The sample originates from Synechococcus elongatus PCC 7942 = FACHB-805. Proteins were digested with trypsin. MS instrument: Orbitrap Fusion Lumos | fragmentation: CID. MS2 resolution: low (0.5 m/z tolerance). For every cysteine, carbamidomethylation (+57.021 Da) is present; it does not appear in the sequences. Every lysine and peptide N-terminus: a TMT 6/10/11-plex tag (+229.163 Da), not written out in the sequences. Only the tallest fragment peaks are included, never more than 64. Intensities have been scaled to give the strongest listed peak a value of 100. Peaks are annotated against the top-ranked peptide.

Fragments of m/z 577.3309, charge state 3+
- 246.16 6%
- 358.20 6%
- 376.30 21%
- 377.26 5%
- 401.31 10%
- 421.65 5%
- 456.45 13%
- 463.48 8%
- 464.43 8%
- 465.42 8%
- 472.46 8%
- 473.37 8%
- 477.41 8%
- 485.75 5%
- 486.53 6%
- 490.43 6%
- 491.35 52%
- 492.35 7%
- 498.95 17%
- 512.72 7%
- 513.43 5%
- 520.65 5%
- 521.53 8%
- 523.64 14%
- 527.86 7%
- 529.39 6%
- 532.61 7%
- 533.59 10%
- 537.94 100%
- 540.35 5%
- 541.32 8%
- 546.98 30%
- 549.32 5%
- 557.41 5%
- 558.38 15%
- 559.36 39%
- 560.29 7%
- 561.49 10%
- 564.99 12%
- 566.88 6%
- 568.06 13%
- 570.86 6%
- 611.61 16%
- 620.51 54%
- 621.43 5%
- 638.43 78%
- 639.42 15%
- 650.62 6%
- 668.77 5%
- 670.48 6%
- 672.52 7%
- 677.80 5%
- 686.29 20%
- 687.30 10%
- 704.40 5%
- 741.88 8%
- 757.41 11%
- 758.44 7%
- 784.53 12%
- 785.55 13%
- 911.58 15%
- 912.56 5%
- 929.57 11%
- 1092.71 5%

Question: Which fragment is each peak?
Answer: y2++ at 246.16, y1 at 376.30, y1 M+1 at 377.26, y4++ at 401.31, b2 or b7-H2O++ at 456.45, y6++ or y2-H2O at 473.37, y2 at 491.35, y2 M+1 at 492.35, b8-H2O++ at 537.94, b8++ at 546.98, b9-H2O++ at 611.61, b9++ at 620.51, y3 at 638.43, y3 M+1 at 639.42, b4 at 672.52, y4-NH3 at 784.53, b5 at 785.55, b7-H2O at 911.58, b7-H2O M+1 at 912.56, b7 at 929.57, b8 at 1092.71

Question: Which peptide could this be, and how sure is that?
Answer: IISELGSYFDK
Estimated confidence: near certain
Other contenders: -

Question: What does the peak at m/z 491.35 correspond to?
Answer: Assignment for m/z 491.35: y2, i.e. the last 2 residues (DK), charge 1+.

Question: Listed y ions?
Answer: y1, y2, y3 and y4.

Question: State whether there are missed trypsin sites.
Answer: It has none.